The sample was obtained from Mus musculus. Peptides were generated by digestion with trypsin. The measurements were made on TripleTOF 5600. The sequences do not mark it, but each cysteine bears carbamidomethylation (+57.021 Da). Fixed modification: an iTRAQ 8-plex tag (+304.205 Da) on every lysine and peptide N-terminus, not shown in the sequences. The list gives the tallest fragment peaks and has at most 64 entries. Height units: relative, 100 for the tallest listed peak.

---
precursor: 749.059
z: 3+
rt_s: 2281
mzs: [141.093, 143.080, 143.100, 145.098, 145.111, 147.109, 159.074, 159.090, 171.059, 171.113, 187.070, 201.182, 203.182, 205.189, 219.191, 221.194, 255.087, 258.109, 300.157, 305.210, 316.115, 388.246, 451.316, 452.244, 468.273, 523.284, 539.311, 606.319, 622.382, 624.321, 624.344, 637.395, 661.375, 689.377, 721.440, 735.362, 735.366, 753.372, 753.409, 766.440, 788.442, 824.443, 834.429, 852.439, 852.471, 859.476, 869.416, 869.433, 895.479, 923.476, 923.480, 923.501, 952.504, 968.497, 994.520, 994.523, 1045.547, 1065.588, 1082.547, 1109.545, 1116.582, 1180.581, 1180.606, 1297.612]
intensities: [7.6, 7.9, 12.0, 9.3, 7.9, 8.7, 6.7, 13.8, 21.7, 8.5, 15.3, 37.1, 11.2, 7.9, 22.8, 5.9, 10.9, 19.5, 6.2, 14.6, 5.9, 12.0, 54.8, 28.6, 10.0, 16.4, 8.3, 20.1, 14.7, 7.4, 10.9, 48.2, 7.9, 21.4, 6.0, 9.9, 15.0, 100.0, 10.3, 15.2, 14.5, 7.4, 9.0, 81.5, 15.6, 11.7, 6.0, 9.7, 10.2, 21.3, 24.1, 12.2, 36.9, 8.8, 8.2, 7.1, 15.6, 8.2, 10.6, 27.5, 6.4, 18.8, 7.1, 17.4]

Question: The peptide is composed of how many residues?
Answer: Length: 15 residues.

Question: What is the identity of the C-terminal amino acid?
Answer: It is lysine (K).

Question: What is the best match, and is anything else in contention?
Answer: M(ox)ATEVAADALGEEWK
How sure: 99%

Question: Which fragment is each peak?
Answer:
143.080  int(AA)
159.090  immonium W
171.113  int(VA)
187.070  int(AD)
258.109  int(AAD)
300.157  int(EVA)
305.210  intact tag
316.115  int(GEE)
451.316  y1+
452.244  b1+
523.284  b2+
606.319  b3-H2O+
624.344  b3+
637.395  y2+
689.377  b4-CH4SO+
735.366  b4-H2O+
753.372  b4+
766.440  y3+
788.442  b5-CH4SO+
824.443  a5+
834.429  b5-H2O+
852.439  b5+
859.476  b6-CH4SO+
895.479  y4+
923.480  b6+
952.504  y5+
994.520  b7+
1045.547  b8-CH4SO+
1065.588  y6+
1109.545  b8+
1116.582  b9-CH4SO+
1180.581  b9+

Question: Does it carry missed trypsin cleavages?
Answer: No site was missed.

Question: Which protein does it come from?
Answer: Small ribosomal subunit protein eS6 (Rps6, P62754), residues 32 to 46.

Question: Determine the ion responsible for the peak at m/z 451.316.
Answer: The peak at m/z 451.316 is y1+: the last residue (K), charge 1+.